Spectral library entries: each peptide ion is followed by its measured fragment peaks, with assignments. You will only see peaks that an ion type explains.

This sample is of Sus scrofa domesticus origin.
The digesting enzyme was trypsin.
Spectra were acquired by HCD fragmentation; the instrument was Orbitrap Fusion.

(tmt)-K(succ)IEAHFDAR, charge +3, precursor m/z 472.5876
1) 102.0547 10 "imm(E)"
2) 110.0710 100 "imm(H)"
3) 120.0805 30 "imm(F)"
4) 158.0923 10 "y1-NH3+"
5) 175.1186 27 "y1+"
6) 230.1697 90 "tag ion"
7) 246.1556 61 "y2+"
8) 323.1581 6 "y5++"
9) 361.1832 7 "y3+"
10) 458.2807 62 "b1+"
11) 508.2493 9 "y4+"
12) 543.3687 7 "a2+"
13) 571.3643 16 "b2+"
14) 645.3083 8 "y5+"
15) 672.4167 4 "a3+"
16) 700.4052 13 "b3+"
17) 716.3461 4 "y6+"
18) 771.4493 8 "b4+"
19) 845.3914 5 "y7+"
ID confidence: 90%

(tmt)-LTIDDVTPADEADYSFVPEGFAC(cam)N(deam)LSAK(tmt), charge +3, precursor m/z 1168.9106
1) 120.0806 26 "imm(F)"
2) 136.0753 21 "imm(Y)"
3) 169.0968 5 "internal PA"
4) 199.1077 5 "internal TP"
5) 227.1025 12 "internal PE"
6) 230.1698 51 "tag ion"
7) 245.0761 9 "internal DE"
8) 251.1021 8 "internal YS"
9) 284.1235 39 "internal PAD"
10) 343.2544 7 "b1+"
11) 376.2754 43 "y1+"
12) 385.1706 7 "internal TPAD"
13) 413.1661 22 "internal PADE"
14) 444.3010 8 "b2+"
15) 447.3120 17 "y2+"
16) 484.2029 8 "internal PADEA"
17) 502.2261 7 "internal PEGFA"
18) 534.3445 33 "y3+"
19) 557.3887 6 "b3+"
20) 599.2300 43 "internal PADEAD"
21) 647.4296 14 "y4+"
22) 672.4100 12 "b4+"
23) 712.3588 13 "y11++"
24) 761.8931 8 "y12++"
25) 787.4388 35 "b5+"
26) 886.5056 38 "b6+"
27) 922.4836 12 "y6+"
28) 969.5418 20 "b7-H2O+"
29) 987.5546 100 "b7+"
30) 993.5224 16 "y7+"
31) 1140.5931 9 "y8+"
32) 1197.6108 7 "y9+"
33) 1270.6615 7 "b10+"
34) 1399.7052 6 "b11+"
35) 1423.7076 29 "y11+"
ID confidence: 98%